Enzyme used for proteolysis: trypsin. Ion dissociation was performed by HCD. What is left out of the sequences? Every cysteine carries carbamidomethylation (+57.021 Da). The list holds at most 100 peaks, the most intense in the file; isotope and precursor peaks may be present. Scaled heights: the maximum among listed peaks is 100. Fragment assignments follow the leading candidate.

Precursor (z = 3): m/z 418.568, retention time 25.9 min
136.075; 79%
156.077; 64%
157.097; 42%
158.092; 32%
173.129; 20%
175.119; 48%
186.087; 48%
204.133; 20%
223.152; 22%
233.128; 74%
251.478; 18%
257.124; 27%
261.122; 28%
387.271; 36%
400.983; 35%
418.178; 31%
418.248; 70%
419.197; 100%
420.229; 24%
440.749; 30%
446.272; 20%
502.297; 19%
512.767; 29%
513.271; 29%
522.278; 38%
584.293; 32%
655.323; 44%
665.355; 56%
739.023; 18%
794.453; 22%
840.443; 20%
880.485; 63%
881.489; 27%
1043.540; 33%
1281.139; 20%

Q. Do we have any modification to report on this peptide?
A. None.

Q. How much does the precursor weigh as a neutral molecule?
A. 1252.682 Da. Working: subtract the proton mass 1.00728 from the m/z, then multiply by 3.

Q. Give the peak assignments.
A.
175.119	y1
387.271	y3
502.297	y4
665.355	y5
880.485	y7
440.749	y7^2
1043.540	y8
522.278	y8^2
158.092	y1-17
233.128	internal PY-28
261.122	internal PY
136.075	imm Y
881.489	y7+i

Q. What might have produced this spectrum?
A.
1. IPYSKYDVIR	99%

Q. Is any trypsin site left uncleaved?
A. 1; cleavage was missed after K5.

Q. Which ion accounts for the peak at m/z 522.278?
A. The peak at m/z 522.278 belongs to y8^2, i.e. the last 8 residues (YSKYDVIR), charge 2+.

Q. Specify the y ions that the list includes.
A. y1, y3, y4, y5, y7 and y8.